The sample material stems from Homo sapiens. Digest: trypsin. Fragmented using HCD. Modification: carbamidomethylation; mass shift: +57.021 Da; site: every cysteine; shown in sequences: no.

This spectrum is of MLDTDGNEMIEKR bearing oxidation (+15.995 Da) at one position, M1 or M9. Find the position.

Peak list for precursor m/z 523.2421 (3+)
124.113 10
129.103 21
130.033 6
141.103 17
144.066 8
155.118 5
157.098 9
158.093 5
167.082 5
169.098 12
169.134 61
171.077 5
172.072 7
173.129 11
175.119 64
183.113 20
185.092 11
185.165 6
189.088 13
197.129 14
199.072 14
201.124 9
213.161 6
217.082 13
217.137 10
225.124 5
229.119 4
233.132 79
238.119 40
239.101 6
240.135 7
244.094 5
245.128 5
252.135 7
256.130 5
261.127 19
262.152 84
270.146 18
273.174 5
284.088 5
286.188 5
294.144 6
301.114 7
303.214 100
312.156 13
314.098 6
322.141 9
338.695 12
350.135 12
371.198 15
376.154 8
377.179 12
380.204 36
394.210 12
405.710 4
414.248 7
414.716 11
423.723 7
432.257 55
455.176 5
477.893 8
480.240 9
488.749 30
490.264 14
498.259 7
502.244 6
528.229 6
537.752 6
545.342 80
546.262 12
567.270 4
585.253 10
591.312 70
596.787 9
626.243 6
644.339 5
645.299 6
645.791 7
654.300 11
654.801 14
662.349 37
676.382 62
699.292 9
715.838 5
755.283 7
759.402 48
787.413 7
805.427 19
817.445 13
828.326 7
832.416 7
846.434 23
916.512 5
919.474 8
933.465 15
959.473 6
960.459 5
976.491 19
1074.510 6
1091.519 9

Position of the modification: M1. Written out: M(+15.99)LDTDGNEMIEKR. What is seen for y8++ at 488.749, y5 at 676.382 and y6 at 805.427 fits M1 and does not fit M9.

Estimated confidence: 0.99
Fragment ions: y1-NH3 (158.093); int(GN) (172.072); y1 (175.119); int(DT-CO) (189.088); b2-CH4SO (197.129); int(DT-H2O) (199.072); int(LD-CO) (201.124); int(DT) (217.082); int(LD) (229.119); a2 (233.132); int(NE) (244.094); b2 (261.127); y4++ (273.174); y2-NH3 (286.188); int(GNE) (301.114); y2 (303.214); b3-CH4SO (312.156); y5++ (338.695); b3 (376.154); y6-H2O++ (394.210); y3-H2O (414.248); y3 (432.257); y8-NH3++ (480.240); y8++ (488.749); b5-CH4SO (528.229); y9-NH3++ (537.752); y4 (545.342); y9++ (546.262); b6-CH4SO (585.253); y10++ (596.787); y11-H2O++ (645.299); y11-NH3++ (645.791); y11++ (654.300); y11++ isotope (654.801); y5 (676.382); b7-CH4SO (699.292); y6-H2O (787.413); y6 (805.427); y7 (919.474); y8-NH3 (959.473); y8 (976.491); y9 (1091.519)